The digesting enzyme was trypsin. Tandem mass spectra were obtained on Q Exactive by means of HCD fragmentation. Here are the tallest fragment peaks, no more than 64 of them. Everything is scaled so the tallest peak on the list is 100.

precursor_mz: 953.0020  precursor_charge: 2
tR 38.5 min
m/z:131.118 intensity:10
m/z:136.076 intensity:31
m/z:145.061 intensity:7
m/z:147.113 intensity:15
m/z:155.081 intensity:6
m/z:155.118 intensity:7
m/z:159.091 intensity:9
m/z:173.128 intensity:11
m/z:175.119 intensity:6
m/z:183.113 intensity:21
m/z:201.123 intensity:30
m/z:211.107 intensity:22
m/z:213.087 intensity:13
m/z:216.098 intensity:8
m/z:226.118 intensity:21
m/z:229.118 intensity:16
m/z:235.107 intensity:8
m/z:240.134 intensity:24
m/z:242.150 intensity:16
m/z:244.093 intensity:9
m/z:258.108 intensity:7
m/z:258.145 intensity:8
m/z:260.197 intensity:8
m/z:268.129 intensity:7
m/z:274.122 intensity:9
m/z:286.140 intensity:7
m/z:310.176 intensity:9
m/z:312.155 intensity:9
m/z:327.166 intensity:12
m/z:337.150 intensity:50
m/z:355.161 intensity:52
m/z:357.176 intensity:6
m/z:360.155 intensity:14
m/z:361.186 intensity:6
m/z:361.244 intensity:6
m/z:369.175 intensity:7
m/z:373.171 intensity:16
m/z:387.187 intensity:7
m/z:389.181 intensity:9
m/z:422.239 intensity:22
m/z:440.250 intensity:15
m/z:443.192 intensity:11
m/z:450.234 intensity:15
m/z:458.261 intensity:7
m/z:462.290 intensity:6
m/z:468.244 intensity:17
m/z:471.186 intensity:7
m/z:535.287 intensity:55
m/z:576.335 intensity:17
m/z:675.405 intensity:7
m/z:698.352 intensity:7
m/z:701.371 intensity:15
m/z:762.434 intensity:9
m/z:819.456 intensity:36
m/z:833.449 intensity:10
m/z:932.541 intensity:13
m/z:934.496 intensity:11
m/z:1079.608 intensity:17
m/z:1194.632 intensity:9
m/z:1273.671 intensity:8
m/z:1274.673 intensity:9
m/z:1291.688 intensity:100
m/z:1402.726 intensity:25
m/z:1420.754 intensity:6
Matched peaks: internal GS (145.061); y1 (147.113); a2 (201.123); b2-H2O (211.107); internal PD (213.087); internal NT (216.098); internal QP (226.118); b2 (229.118); internal IQ (242.150); a3 (258.145); y2 (260.197); b3-H2O (268.129); b3 (286.140); b4-H2O (355.161); internal PDF (360.155); y3 (361.244); b4 (373.171); y9-NH3 2+ (458.261); y4 (462.290); b5-H2O (468.244); y5 (576.335); y6 (675.405); y13-H2O 2+ (701.371); y7 (762.434); y8 (819.456); y9 (932.541); y10 (1079.608); y11 (1194.632); y12-H2O (1273.671); y12-NH3 (1274.673); y12 (1291.688); y13-NH3 (1402.726)
Possible peptides:
- EVGSIQPDFLGSVNTTLK 99%
Modified residues: none
Elemental formula: C84H137N21O29
Calculated monoisotopic mass: 1903.9891 Da
Error: +0.2 ppm
Matched intensity: 56%
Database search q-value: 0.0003
Measured neutral mass: 1903.989 Da